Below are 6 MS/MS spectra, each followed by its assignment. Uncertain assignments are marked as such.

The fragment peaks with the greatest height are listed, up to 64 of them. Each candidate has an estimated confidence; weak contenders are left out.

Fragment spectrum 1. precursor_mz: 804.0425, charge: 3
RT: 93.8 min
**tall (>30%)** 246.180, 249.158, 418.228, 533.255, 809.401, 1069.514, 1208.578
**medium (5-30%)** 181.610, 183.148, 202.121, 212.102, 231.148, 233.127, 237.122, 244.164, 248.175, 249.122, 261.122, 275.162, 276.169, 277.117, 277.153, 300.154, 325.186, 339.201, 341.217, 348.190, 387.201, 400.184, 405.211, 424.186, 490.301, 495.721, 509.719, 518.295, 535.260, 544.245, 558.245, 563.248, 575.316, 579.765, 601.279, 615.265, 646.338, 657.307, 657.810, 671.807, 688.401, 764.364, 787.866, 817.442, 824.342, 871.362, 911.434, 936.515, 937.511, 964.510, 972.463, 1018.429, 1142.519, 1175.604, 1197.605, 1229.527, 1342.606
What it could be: not identified

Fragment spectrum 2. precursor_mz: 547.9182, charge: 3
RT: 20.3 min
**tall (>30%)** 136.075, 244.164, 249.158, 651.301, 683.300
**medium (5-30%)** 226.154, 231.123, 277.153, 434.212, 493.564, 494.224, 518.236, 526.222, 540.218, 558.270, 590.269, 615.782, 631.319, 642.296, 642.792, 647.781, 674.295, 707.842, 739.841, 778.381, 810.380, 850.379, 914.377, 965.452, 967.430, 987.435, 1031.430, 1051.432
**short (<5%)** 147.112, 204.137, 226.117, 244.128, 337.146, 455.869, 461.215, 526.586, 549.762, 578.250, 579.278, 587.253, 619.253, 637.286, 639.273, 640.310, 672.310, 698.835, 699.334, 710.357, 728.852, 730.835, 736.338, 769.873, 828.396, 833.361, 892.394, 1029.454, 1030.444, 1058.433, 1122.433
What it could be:
- YIADKHNM(ox)LGGC(cam)PK plus a sodium ion in place of a proton (+21.982 Da), site not determined (prob. 90%)
Annotation:
| m/z | ion |
|---|---|
| 136.075 | imm(Y) |
| 147.112 | y1 |
| 226.154 | y2-H2O |
| 244.164 | y2 |
| 249.158 | a2 |
| 277.153 | b2 |
| 337.146 | internal AD(na)K |
| 455.869 | y12^3+ |
| 461.215 | y4 |
| 493.564 | y13^3+ |
| 518.236 | y5 |
| 526.586 | p-CH4SO^3+ |
| 579.278 | y10^2+ |
| 615.782 | y11-CH4SO^2+ |
| 631.319 | y6 |
| 639.273 | y11-NH3^2+ |
| 647.781 | y11^2+ |
| 651.301 | y12-CH4SO^2+ |
| 674.295 | y12-H2O^2+ |
| 683.300 | y12^2+ |
| 707.842 | y13-CH4SO^2+ |
| 730.835 | y13-H2O^2+ |
| 739.841 | y13^2+ |
| 828.396 | y8-CH4SO |
| 892.394 | y8 |
| 965.452 | y9-CH4SO |
| 1029.454 | y9 |

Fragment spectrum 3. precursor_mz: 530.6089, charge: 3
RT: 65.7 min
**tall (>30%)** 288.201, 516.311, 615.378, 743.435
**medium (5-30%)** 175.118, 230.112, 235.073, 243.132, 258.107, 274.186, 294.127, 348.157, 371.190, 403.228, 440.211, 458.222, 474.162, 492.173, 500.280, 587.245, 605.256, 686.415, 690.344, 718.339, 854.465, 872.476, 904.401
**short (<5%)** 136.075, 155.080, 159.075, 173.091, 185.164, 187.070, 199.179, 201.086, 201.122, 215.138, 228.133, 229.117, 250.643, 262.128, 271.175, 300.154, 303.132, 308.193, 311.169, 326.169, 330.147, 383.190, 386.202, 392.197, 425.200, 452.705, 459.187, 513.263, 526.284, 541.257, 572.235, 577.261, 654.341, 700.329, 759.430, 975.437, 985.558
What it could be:
- (cam)-AEISM(ox)LEGAVLDIR (prob. 65%)
- AE(cam)ISM(ox)LEGAVLDIR (prob. 10%)
Same sequence; the site is what is uncertain.
Annotation (best match):
| m/z | ion |
|---|---|
| 159.075 | internal EG-CO |
| 175.118 | y1 |
| 187.070 | internal EG |
| 201.122 | internal IS |
| 215.138 | internal EI-CO |
| 228.133 | internal GAV |
| 229.117 | internal LD |
| 230.112 | a2 |
| 235.073 | internal SM(ox) |
| 243.132 | internal EI |
| 258.107 | b2 |
| 271.175 | y2-NH3 |
| 288.201 | y2 |
| 300.154 | internal LEG |
| 308.193 | y5^2+ |
| 330.147 | internal ISM(ox)-H2O |
| 348.157 | internal ISM(ox) |
| 371.190 | b3 |
| 386.202 | y3-NH3 |
| 403.228 | y3 |
| 440.211 | b4-H2O |
| 458.222 | b4 |
| 516.311 | y4 |
| 541.257 | b5-CH4SO |
| 577.261 | a5 |
| 587.245 | b5-H2O |
| 605.256 | b5 |
| 615.378 | y5 |
| 654.341 | b6-CH4SO |
| 686.415 | y6 |
| 690.344 | a6 |
| 700.329 | b6-H2O |
| 718.339 | b6 |
| 743.435 | y7 |
| 854.465 | y8-H2O |
| 872.476 | y8 |
| 904.401 | b8 |
| 975.437 | b9 |
| 985.558 | y9 |

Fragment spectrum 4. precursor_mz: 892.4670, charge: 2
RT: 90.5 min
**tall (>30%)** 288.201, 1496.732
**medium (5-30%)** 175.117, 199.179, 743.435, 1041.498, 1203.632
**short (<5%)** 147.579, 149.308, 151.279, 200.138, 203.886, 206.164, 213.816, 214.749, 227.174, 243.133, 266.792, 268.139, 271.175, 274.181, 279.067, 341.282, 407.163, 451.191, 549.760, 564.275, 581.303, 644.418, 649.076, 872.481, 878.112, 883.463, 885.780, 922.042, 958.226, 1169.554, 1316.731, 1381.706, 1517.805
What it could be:
- (pyro)-ERAEISMLEGAVLDIR (prob. 65%)
Annotation:
| m/z | ion |
|---|---|
| 175.117 | y1 |
| 243.133 | internal EI |
| 268.139 | b2 |
| 271.175 | y2-NH3 |
| 288.201 | y2 |
| 451.191 | b4-NH3 |
| 549.760 | b10^2+ |
| 564.275 | b5-NH3 |
| 581.303 | b5 |
| 743.435 | y7 |
| 872.481 | y8 |
| 883.463 | p-H2O^2+ |
| 1041.498 | b9 |
| 1169.554 | b11 |
| 1203.632 | y11 |
| 1381.706 | b13 |
| 1496.732 | b14 |

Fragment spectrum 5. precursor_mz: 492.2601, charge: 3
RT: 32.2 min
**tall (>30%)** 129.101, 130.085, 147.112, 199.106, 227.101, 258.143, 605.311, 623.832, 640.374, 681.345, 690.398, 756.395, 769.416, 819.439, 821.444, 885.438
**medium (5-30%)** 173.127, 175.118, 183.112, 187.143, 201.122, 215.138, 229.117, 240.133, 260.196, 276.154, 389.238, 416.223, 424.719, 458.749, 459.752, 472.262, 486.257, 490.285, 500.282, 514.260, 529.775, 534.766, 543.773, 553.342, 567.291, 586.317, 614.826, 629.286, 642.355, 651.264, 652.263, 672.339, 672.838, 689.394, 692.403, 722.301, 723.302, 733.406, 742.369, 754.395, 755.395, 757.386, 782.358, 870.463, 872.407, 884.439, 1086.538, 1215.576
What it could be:
- LDLR(me)DDKDTIEK (prob. 50%)
- LDLRD(me)DKDTIEK (prob. 35%)
- LDLRDD(me)KDTIEK (prob. 5%)
Same sequence; the site is what is uncertain.
Annotation (best match):
| m/z | ion |
|---|---|
| 129.101 | y1-H2O |
| 130.085 | y1-NH3 |
| 147.112 | y1 |
| 187.143 | internal TI-CO |
| 201.122 | a2 |
| 215.138 | internal TI |
| 229.117 | b2 |
| 258.143 | y2-H2O |
| 276.154 | y2 |
| 389.238 | y3 |
| 416.223 | y10^3+ |
| 424.719 | y7^2+ |
| 486.257 | p-H2O^3+ |
| 490.285 | y4 |
| 514.260 | internal DLR(me)D |
| 534.766 | b9-H2O^2+ |
| 543.773 | b9^2+ |
| 567.291 | y9^2+ |
| 605.311 | y5 |
| 614.826 | y10-H2O^2+ |
| 623.832 | y10^2+ |
| 672.339 | y11-H2O^2+ |
| 672.838 | y11-NH3^2+ |
| 681.345 | y11^2+ |
| 733.406 | y6 |
| 742.369 | b6 |
| 870.463 | b7 |
| 1086.538 | b9 |

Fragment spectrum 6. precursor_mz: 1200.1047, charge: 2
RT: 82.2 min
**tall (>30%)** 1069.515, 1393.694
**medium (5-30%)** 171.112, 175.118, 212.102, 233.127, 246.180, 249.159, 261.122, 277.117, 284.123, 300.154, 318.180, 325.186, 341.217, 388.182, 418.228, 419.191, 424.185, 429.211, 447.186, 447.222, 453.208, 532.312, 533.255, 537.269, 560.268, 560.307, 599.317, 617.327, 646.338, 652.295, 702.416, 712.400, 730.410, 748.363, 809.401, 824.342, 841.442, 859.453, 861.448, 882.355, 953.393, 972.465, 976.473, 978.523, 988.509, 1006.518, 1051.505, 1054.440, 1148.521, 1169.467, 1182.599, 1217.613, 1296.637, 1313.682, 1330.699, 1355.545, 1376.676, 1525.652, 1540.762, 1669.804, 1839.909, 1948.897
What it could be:
- (ac)-KFELGLEFPNLPYYIDGDVK (prob. 90%)
Molecular formula: C115H167N23O33
Annotation:
| m/z | ion |
|---|---|
| 171.112 | b1 |
| 212.102 | internal PN |
| 233.127 | internal PY-CO |
| 246.180 | y2 |
| 261.122 | internal PY |
| 277.117 | internal FE |
| 300.154 | internal ELG |
| 318.180 | b2 |
| 325.186 | internal PNL |
| 418.228 | y4 |
| 424.185 | internal PYY |
| 429.211 | b3-H2O |
| 447.222 | b3 |
| 532.312 | a4 |
| 533.255 | y5 |
| 537.269 | internal LPYY |
| 560.307 | b4 |
| 599.317 | b5-H2O |
| 617.327 | b5 |
| 646.338 | y6 |
| 652.295 | internal PYYID |
| 702.416 | a6 |
| 712.400 | b6-H2O |
| 730.410 | b6 |
| 748.363 | internal PNLPYY |
| 809.401 | y7 |
| 841.442 | b7-H2O |
| 859.453 | b7 |
| 972.465 | y8 |
| 978.523 | a8 |
| 988.509 | b8-H2O |
| 1006.518 | b8 |
| 1051.505 | y9-H2O |
| 1069.515 | y9 |
| 1182.599 | y10 |
| 1217.613 | b10 |
| 1296.637 | y11 |
| 1313.682 | b11-NH3 |
| 1330.699 | b11 |
| 1376.676 | y12-NH3 |
| 1393.694 | y12 |
| 1540.762 | y13 |
| 1669.804 | y14 |
| 1839.909 | y16 |

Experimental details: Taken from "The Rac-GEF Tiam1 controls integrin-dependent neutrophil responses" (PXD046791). Sampled organism(s): Mus musculus. The study asks how the Rac-GEF Tiam1 controls neutrophil adhesion, migration and effector responses. Proteins binding nucleotide-free GST-Rac1-G15A were pulled down from fMLP-stimulated wild type and Tiam1 knockout mouse neutrophils and identified by mass spectrometry. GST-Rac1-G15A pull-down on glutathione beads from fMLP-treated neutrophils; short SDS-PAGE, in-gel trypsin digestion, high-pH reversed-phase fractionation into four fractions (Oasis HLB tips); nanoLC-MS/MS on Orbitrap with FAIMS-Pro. Proteolysis was carried out with trypsin. Acquisition: HCD on Orbitrap Fusion Lumos.